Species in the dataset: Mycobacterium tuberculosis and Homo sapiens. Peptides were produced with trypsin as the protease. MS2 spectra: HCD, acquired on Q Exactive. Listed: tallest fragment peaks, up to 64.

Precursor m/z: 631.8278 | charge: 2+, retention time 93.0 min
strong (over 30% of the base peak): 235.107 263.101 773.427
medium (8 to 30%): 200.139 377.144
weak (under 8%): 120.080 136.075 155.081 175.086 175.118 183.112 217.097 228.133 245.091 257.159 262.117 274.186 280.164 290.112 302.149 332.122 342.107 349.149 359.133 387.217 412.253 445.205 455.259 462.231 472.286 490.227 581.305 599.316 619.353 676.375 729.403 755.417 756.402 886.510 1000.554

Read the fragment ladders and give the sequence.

With a charge of 2+, the precursor at m/z 631.8278 amounts to 1261.641 Da as a neutral molecule.

y ions read from the C-terminal end; the starting point is water plus a proton (19.018):
y1 175.118: +156.100 = R
y2 274.186: +99.068 = V
y4 472.286: +198.100 = a gap, perhaps P + T
y5 619.353: +147.067 = F
y6 676.375: +57.022 = G
y7 773.427: +97.052 = P
y8 886.510: +113.083 = L/I
y9 1000.554: +114.044 = N
From the last y ion to the intact peptide (MH+): 262.09 = a gap, perhaps D + F, or M + M

b series, read from the N-terminus, beginning at a proton (1.007):
b2 263.101: +262.094 = a gap, perhaps D + F, or M + M
b3 377.144: +114.043 = N
b4 490.227: +113.083 = L/I

These steps get as far as [gap 262.094]NLPGF[gap 198.100]VR, leaving the gaps open. Any L could be I.

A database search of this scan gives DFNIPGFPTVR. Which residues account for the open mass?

The gap of 262.094 is DF, calculated 262.095.
The gap of 198.100 is PT, calculated 198.100.
The peptide's calculated mass is 1261.646 Da.

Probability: 99%
Interpreted peaks:
- 120.080: imm F
- 155.081: internal-PG
- 175.118: y1
- 200.139: internal-NI-CO
- 228.133: internal-NI
- 235.107: a2
- 245.091: b2-H2O
- 257.159: y2-NH3
- 262.117: internal-FN
- 263.101: b2
- 274.186: y2
- 302.149: internal-PGF
- 349.149: a3
- 359.133: b3-H2O
- 377.144: b3
- 387.217: y7++
- 455.259: y4-NH3
- 462.231: a4
- 472.286: y4
- 490.227: b4
- 599.316: internal-PGFPTV
- 619.353: y5
- 676.375: y6
- 755.417: y7-H2O
- 756.402: y7-NH3
- 773.427: y7
- 886.510: y8
- 1000.554: y9